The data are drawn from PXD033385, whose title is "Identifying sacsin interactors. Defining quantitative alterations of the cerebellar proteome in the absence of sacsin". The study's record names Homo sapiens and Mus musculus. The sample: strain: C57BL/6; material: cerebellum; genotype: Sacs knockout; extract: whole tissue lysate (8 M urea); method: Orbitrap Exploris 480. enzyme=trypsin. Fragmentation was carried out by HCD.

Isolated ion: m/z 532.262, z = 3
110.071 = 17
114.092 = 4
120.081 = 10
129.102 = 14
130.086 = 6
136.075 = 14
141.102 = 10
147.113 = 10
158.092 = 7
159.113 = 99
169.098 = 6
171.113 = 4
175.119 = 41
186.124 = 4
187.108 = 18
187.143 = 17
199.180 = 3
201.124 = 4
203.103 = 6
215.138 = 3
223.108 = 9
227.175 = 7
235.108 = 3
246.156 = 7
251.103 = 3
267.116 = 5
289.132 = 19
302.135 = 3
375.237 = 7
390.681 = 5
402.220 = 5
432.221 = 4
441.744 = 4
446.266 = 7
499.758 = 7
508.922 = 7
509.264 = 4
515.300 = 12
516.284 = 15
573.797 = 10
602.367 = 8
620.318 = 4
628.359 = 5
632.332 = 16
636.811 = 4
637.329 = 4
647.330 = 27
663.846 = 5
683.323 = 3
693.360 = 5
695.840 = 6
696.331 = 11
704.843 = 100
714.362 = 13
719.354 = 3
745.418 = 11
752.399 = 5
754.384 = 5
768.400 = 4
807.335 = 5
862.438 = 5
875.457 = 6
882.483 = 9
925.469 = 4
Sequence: SVDFN[Deamidated]RGTDNITVR (confidence 0.99)
Modifications: deamidation on N5
Calculated monoisotopic mass: 1593.7747 Da
Explained intensity: 57%
Precursor neutral mass: 1593.764 Da
Order not shown by the fragments: G7-D9, N10-I11, T12-V13
Fragment annotation: 120.081 (immonium F), 158.092 (y1-NH3), 159.113 (a2), 169.098 (b2-H2O), 175.119 (y1), 187.108 (b2), 187.143 (IT-CO internal), 201.124 (TV internal), 215.138 (IT internal), 302.135 (b3), 375.237 (y3), 516.284 (y9^2+), 573.797 (y10^2+), 602.367 (y5), 647.330 (y11^2+), 695.840 (y12-H2O^2+), 696.331 (y12-NH3^2+), 704.843 (y12^2+), 754.384 (y13^2+), 875.457 (y8)